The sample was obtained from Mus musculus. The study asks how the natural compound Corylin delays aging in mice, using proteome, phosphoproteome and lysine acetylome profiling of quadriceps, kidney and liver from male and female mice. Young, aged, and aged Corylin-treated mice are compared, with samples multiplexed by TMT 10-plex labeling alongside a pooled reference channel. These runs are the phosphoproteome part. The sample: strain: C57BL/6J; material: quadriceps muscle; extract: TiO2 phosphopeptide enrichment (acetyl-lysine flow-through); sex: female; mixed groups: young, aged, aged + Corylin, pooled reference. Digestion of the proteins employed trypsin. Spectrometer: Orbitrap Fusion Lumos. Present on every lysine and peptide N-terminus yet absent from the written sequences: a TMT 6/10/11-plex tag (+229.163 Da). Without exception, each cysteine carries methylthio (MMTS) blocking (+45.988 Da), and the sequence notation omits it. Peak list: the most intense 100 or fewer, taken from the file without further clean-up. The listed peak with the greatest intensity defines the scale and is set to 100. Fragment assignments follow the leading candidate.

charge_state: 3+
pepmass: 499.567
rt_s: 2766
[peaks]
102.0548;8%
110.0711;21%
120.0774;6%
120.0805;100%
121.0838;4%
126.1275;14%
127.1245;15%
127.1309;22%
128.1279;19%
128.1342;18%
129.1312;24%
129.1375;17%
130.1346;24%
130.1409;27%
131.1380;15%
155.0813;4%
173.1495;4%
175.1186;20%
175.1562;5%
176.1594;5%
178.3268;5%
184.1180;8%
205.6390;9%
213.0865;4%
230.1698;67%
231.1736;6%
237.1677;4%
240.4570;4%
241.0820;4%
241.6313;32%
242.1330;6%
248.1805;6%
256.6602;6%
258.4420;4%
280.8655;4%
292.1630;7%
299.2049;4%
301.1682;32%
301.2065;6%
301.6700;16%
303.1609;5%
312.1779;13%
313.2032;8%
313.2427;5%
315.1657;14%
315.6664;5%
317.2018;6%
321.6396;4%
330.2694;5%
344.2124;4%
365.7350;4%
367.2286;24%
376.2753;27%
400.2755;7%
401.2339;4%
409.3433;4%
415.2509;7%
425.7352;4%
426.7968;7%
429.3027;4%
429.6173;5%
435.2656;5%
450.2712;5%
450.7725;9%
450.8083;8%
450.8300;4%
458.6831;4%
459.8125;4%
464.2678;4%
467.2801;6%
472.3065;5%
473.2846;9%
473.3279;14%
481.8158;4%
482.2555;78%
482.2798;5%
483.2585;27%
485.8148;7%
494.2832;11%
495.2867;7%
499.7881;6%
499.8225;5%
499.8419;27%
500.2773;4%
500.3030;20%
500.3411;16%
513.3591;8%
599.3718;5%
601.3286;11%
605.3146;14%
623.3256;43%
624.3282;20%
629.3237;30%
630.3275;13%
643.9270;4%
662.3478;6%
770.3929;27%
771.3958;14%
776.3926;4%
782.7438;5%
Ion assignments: [(120.0805, "imm. F"), (482.2555, "b2"), (230.1698, "tag ion"), (623.3256, "y5-H3PO4"), (241.6313, "b2^2"), (629.3237, "b3"), (770.3929, "y6-H3PO4"), (130.1409, "reporter ion"), (483.2585, "b2 isotope"), (130.1346, "reporter ion"), (129.1312, "reporter ion"), (367.2286, "b1"), (127.1309, "reporter ion"), (110.0711, "imm. H"), (624.3282, "y5-H3PO4 isotope"), (175.1186, "y1"), (128.1279, "reporter ion"), (128.1342, "reporter ion"), (129.1375, "reporter ion"), (131.1380, "reporter ion"), (127.1245, "reporter ion"), (126.1275, "reporter ion"), (315.1657, "b3^2"), (771.3958, "y6-H3PO4 isotope"), (312.1779, "y2"), (630.3275, "b3 isotope"), (601.3286, "a3"), (494.2832, "y4-H3PO4"), (102.0548, "imm. E"), (184.1180, "b1^2"), (495.2867, "y4-H3PO4 isotope"), (242.1330, "b2^2 isotope"), (231.1736, "tag ion isotope"), (315.6664, "b3^2 isotope"), (776.3926, "b4"), (121.0838, "imm. F isotope")]
Possible identities:
#1 HDFFES[Phospho]LHR: almost certain, 99%
Modified residues: phosphorylation on S6; Theoretical neutral mass: 1495.6812 Da; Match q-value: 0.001; Protein: Vacuolar protein sorting 13D (Vps13d, B1ART2); Residues: 1474-1482; Protein's organism: Mus musculus; Order not fixed by the main ion series: E5-L7